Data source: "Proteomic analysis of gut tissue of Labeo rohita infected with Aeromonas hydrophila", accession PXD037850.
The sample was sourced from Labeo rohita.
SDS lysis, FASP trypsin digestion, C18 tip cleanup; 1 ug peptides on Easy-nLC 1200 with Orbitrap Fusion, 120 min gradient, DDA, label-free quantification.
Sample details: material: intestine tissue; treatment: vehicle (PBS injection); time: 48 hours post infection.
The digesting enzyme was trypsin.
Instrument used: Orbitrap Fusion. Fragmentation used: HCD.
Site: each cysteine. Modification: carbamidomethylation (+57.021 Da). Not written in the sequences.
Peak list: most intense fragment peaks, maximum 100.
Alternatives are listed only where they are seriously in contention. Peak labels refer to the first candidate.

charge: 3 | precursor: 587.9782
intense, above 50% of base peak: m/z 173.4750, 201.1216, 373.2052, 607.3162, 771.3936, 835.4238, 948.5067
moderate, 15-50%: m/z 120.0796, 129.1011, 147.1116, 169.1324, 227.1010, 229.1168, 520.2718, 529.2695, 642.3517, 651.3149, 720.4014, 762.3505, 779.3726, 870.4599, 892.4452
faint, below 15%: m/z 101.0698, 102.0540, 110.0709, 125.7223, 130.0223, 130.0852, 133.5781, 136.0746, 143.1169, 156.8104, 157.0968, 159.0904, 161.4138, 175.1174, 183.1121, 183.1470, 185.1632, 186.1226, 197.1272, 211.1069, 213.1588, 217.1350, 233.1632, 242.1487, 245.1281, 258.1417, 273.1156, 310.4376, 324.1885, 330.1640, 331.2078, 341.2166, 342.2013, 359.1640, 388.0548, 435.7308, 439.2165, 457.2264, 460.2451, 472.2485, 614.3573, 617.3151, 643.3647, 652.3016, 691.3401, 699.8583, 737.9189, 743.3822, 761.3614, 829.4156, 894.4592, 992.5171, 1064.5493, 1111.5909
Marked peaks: 147.11 = y1 | 373.21 = y3 | 520.27 = y4 | 651.31 = y5 | 779.37 = y6 | 892.45 = y7 | 359.16 = b3 | 472.25 = b4 | 529.27 = b5 | 642.35 = b6 | 771.39 = b7 | 870.46 = b8 | 435.73 = b8++ | 1111.59 = b10 | 129.10 = y1-H2O | 130.09 = y1-NH3 | 258.14 = y2-H2O | 761.36 = y6-H2O | 762.35 = y6-NH3 | 614.36 = a6 | 341.22 = int VIQ | 101.07 = Q immonium | 102.05 = E immonium | 120.08 = F immonium
Putative peptide: RSDLGLEVIQMFPEK (confidence 0.99)
Modifications: none | Monoisotopic mass: 1760.9131 Da | Precursor mass error: -0.2 ppm | Intensity explained: 40% | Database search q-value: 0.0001
Further peaks fit a co-eluting peptide: EVIDIFEGVR [z=2] - 175.12 = y1 | 229.12 = b2 | 331.21 = y3 | 342.20 = b3 | 457.23 = b4 | 460.25 = y4 | 607.32 = y5 | 720.40 = y6 | 835.42 = y7 | 948.51 = y8